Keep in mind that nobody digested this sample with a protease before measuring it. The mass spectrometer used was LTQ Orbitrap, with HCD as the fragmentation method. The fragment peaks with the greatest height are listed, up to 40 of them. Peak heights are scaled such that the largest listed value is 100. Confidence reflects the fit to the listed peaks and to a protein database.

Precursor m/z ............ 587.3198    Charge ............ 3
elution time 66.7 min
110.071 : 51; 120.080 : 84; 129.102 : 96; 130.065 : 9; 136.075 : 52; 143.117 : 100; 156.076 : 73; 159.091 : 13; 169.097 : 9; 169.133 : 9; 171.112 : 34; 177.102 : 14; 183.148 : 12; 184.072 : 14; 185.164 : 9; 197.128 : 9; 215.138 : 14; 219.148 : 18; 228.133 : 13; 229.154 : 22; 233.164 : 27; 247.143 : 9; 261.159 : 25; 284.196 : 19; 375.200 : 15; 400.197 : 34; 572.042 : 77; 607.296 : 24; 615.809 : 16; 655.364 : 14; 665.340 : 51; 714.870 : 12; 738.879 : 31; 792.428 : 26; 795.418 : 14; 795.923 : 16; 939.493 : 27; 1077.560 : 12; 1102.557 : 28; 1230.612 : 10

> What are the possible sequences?
GILFVQYFHRVPFH (prob. 99%)

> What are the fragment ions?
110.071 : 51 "H immonium"; 120.080 : 84 "F immonium"; 129.102 : 96 "n/a"; 130.065 : 9 "n/a"; 136.075 : 52 "Y immonium"; 143.117 : 100 "a2"; 156.076 : 73 "y1"; 159.091 : 13 "n/a"; 169.097 : 9 "n/a"; 169.133 : 9 "VP-CO internal"; 171.112 : 34 "b2"; 177.102 : 14 "n/a"; 183.148 : 12 "n/a"; 184.072 : 14 "n/a"; 185.164 : 9 "n/a"; 197.128 : 9 "VP internal"; 215.138 : 14 "n/a"; 219.148 : 18 "FV-CO internal"; 228.133 : 13 "VQ internal"; 229.154 : 22 "n/a"; 233.164 : 27 "LF-CO internal"; 247.143 : 9 "FV internal"; 261.159 : 25 "LF internal"; 284.196 : 19 "b3"; 375.200 : 15 "FVQ internal"; 400.197 : 34 "y3"; 572.042 : 77 "n/a"; 607.296 : 24 "y9-NH3++"; 615.809 : 16 "y9++"; 655.364 : 14 "y5"; 665.340 : 51 "y10++"; 714.870 : 12 "n/a"; 738.879 : 31 "y11++"; 792.428 : 26 "y6"; 795.418 : 14 "y12++"; 795.923 : 16 "y12++ iso1"; 939.493 : 27 "y7"; 1077.560 : 12 "n/a"; 1102.557 : 28 "y8"; 1230.612 : 10 "y9"

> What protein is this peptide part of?
Galectin-9 (LGALS9, O00182), residues 116 to 129.